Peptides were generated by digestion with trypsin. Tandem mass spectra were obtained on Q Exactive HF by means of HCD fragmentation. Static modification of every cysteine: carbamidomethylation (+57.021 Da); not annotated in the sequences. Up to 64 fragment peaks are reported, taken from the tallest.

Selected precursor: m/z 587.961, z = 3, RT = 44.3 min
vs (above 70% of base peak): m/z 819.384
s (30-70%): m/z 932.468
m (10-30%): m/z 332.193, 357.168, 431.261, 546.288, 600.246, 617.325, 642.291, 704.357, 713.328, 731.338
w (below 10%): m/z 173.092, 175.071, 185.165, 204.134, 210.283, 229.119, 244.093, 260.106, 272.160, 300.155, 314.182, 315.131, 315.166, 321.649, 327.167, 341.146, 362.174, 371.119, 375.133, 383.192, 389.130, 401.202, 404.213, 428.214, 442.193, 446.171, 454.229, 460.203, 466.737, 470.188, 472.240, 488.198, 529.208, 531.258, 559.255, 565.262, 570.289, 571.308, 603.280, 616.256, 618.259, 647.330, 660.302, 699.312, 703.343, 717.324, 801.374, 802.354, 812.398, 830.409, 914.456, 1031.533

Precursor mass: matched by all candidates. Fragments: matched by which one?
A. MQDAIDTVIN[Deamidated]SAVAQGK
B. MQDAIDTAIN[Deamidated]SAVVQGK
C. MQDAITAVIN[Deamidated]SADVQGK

Option C.

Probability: 0.99
What each peak is: y2 +GK at 204.134, y3 +Q at 332.193, y4 +V at 431.261, y5 +D at 546.288, y6 +A at 617.325, y7 +S at 704.357, y8 +N[Deamidated] at 819.384, y9 +I at 932.468, y9^2+ at 466.737, y10 +V at 1031.533, b2 +MQ at 260.106, b3 +D at 375.133, b4 +A at 446.171, b5 +I at 559.255, b6 +T at 660.302, b7 +A at 731.338, b8 +V at 830.409, y3-18 at 314.182, y3-17 at 315.166, y8-18 at 801.374, y8-17 at 802.354, y9-18 at 914.456, b6-18 at 642.291, b7-18 at 713.328, b8-18 at 812.398, a5 at 531.258, a7 at 703.343, internal TA at 173.092, internal IN[Deamidated] at 229.119, internal QD at 244.093, internal TAV at 272.160, internal DAI at 300.155, internal QDA at 315.131, internal N[Deamidated]SAD at 389.130, internal DAIT at 401.202, internal QDAI at 428.214